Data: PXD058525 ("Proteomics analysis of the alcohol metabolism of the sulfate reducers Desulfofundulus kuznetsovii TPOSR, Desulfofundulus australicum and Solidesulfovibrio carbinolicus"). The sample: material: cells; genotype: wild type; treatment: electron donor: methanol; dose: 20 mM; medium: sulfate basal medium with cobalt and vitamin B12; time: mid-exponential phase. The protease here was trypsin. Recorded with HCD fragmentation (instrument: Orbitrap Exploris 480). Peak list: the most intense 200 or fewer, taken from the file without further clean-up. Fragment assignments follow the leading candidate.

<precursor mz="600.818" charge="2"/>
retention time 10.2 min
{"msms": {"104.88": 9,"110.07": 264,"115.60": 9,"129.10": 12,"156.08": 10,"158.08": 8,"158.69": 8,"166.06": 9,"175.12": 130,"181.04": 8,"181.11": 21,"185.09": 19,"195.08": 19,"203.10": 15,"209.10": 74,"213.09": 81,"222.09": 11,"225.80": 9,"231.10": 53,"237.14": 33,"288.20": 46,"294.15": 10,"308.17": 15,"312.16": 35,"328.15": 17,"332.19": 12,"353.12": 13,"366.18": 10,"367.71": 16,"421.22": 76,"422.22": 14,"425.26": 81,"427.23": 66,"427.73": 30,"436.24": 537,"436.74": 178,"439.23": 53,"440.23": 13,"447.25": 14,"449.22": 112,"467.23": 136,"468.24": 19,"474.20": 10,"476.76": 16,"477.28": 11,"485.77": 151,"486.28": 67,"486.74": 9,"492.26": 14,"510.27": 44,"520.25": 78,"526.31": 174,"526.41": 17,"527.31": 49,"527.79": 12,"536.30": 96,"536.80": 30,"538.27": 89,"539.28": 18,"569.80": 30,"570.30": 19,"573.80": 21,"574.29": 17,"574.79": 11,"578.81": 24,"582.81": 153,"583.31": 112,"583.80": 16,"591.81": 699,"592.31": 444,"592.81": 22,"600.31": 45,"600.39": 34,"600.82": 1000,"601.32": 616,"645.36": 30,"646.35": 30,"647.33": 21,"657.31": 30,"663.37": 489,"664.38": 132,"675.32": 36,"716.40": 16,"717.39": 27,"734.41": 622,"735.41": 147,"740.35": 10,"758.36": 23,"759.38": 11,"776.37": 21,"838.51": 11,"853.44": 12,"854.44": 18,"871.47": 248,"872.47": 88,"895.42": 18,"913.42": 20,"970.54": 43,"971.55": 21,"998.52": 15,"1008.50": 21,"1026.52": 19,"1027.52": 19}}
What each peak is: prec++ (600.82); prec-H2O++ (591.81); y6+ (734.41); prec++ iso1 (601.32); y7++ (436.24); y5+ (663.37); prec-H2O++ iso1 (592.31); imm. H (110.07); y7+ (871.47); y7++ iso1 (436.74); y4+ (526.31); y8++ (485.77); y6+ iso1 (735.41); b4+ (467.23); y5+ iso1 (664.38); y1+ (175.12); b4-H2O+ (449.22); y9++ (536.30); b5+ (538.27); y7+ iso1 (872.47); y3+ (425.26); b2-H2O+ (213.09); b5-H2O+ (520.25); internal HA (209.10); y8++ iso1 (486.28); y7-H2O++ (427.23); a4+ (439.23); b2+ (231.10); y2+ (288.20); a5+ (510.27); y8+ (970.54); b6+ (675.32); b3-H2O+ (312.16); internal VH (237.14); y7-H2O++ iso1 (427.73); y9++ iso1 (536.80); y5-NH3+ (646.35); y5-H2O+ (645.36); b6-H2O+ (657.31); y6-NH3+ (717.39); b7-H2O+ (758.36); internal HA-CO (181.11); b9-H2O+ (1008.50); y8+ iso1 (971.55); b7+ (776.37); a6+ (647.33); b8+ (913.42); b9+ iso1 (1027.52); b9+ (1026.52); b8-H2O+ (895.42); y7-NH3+ (854.44); y6-H2O+ (716.40); y8-H2O++ (476.76); y6++ (367.71); a2+ (203.10); a9+ (998.52); internal VHA (308.17); a4+ iso1 (440.23); y5++ (332.19)
Leading candidate: ETVHAHTHLR (0.99)
PTMs: none
Elemental formula: C51H81N19O15
Calculated mass: 1199.6160 Da
Backbone bonds with an ion: 9 of 9
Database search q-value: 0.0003
Neutral mass: 1199.621 Da